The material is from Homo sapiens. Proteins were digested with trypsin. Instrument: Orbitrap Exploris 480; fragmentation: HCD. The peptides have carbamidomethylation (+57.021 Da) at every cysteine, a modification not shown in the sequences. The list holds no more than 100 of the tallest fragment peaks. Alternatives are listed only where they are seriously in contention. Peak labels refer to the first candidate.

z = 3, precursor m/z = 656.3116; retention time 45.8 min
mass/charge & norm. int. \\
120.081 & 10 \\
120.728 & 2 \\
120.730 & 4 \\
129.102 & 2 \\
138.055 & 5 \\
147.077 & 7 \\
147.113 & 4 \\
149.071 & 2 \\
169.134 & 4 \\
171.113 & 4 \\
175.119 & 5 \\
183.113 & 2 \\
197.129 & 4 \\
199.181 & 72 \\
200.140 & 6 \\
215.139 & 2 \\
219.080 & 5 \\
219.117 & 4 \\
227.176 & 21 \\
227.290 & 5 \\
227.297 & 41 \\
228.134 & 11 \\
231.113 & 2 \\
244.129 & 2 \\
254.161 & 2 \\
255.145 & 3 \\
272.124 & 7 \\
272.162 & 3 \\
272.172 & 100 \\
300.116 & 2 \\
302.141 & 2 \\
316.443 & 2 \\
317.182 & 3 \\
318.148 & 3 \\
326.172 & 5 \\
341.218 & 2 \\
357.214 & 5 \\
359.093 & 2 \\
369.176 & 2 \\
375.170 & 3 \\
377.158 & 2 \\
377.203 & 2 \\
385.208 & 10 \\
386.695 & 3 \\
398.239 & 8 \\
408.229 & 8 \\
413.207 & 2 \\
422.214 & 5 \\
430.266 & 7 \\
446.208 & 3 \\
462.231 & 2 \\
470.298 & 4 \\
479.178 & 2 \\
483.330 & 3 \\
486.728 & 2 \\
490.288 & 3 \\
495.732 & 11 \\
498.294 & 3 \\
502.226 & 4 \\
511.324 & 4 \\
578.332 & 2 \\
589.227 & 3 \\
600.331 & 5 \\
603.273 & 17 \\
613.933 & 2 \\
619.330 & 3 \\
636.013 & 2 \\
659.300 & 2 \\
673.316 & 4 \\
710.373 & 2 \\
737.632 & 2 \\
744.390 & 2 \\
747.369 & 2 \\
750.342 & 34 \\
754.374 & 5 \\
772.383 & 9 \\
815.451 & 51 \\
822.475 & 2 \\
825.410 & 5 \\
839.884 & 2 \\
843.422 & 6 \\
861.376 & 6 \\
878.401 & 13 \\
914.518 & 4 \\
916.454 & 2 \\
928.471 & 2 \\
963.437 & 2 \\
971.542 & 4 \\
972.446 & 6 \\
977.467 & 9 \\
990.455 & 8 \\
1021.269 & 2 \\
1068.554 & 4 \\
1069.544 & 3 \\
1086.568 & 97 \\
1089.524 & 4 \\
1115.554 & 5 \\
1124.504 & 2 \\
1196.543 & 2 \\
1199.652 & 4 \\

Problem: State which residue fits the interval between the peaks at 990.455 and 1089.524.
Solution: The match is valine (V): gap 99.069, residue mass 99.068.

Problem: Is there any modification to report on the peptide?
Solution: Yes, the peptide is modified: oxidation on M10.

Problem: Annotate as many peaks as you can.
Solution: 175.119 y1+ +R, 272.172 y2+ +P, 502.226 y4+ +DD, 603.273 y5+ +T, 302.141 y5++, 750.342 y6+ +F, 878.401 y7+ +Q, 977.467 y8+ +V, 1124.504 y9+ +M(+15.99), 171.113 b2+ +IG, 272.162 b3+ +T, 673.316 b7+, 772.383 b8+ +V, 843.422 b9+ +A, 990.455 b10+ +M(+15.99), 1089.524 b11+ +V, 254.161 y2-H2O+, 255.145 y2-NH3+, 861.376 y7-NH3+, 369.176 b4-H2O+, 754.374 b8-H2O+, 825.410 b9-H2O+, 972.446 b10-H2O+, 744.390 a8+, 318.148 int. VAM(+15.99), 375.170 int. M(+15.99)VQ, 446.208 int. QVAM(+15.99), 479.178 int. FTDD, 120.081 F immonium

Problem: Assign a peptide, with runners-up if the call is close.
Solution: IGTDGTQVAM(+15.99)VQFTDDPR
Conf.: 99%
Lower-ranked matches: none
Looks chimeric with: IIDGVPVEITEK, 2+, precursor 656.87. Ions: 147.113 y1+, 227.176 b2+, 377.203 y3+, 490.288 y4+, 498.294 b5+, 619.330 y5+, 815.451 y7+, 914.518 y8+, 971.542 y9+, 1086.568 y10+, 1199.652 y11+